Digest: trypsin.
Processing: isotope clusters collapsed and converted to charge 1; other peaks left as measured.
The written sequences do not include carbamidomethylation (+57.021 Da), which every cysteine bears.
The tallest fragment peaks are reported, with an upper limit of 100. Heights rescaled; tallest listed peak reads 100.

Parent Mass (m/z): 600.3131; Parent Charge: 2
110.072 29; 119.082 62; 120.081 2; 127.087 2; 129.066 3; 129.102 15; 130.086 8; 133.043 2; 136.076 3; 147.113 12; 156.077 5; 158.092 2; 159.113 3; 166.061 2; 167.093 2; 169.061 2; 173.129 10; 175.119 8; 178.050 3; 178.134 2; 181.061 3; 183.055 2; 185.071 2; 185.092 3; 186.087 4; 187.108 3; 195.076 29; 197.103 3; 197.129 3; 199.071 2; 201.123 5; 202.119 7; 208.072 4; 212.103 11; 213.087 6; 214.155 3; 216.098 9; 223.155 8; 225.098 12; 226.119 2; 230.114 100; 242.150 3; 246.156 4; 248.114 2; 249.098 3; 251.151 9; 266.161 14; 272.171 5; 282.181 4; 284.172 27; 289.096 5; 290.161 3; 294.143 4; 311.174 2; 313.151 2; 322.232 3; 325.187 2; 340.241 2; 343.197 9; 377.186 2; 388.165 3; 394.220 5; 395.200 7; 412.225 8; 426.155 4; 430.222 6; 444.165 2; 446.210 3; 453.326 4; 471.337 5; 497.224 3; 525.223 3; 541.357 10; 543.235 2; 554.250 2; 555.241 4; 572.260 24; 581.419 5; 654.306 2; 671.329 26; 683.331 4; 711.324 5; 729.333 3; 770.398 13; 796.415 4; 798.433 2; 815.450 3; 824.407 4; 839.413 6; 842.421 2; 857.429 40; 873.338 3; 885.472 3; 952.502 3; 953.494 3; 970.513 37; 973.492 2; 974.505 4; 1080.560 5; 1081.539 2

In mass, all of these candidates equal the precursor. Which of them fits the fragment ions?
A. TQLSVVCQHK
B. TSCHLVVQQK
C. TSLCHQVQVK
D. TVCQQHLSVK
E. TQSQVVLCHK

(A)
The number of matched b and y ions is 9 for A, 1 for B, 1 for C, 2 for D and 4 for E.

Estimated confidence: 0.99
Matched peaks:
| m/z | ion |
|---|---|
| 110.07 | H immonium |
| 129.10 | y1-H2O |
| 130.09 | y1-NH3 |
| 133.04 | C(cam) immonium |
| 147.11 | y1 |
| 159.11 | internal SV-CO |
| 173.13 | internal LS-CO |
| 187.11 | internal SV |
| 201.12 | internal LS |
| 202.12 | a2 |
| 212.10 | b2-H2O |
| 213.09 | b2-NH3 |
| 214.16 | internal QL-CO |
| 230.11 | b2 |
| 242.15 | internal QL |
| 266.16 | y2-H2O |
| 284.17 | y2 |
| 289.10 | internal CQ |
| 325.19 | b3-H2O |
| 343.20 | b3 |
| 377.19 | y6-NH3(2+) |
| 388.17 | internal VCQ |
| 394.22 | y3-H2O |
| 395.20 | y3-NH3 |
| 426.16 | internal CQH |
| 446.21 | internal SVVC |
| 525.22 | internal VCQH |
| 554.25 | y4-H2O |
| 572.26 | y4 |
| 654.31 | y5-NH3 |
| 671.33 | y5 |
| 770.40 | y6 |
| 839.41 | y7-H2O |
| 857.43 | y7 |
| 952.50 | y8-H2O |
| 953.49 | y8-NH3 |
| 970.51 | y8 |
| 1080.56 | y9-H2O |
| 1081.54 | y9-NH3 |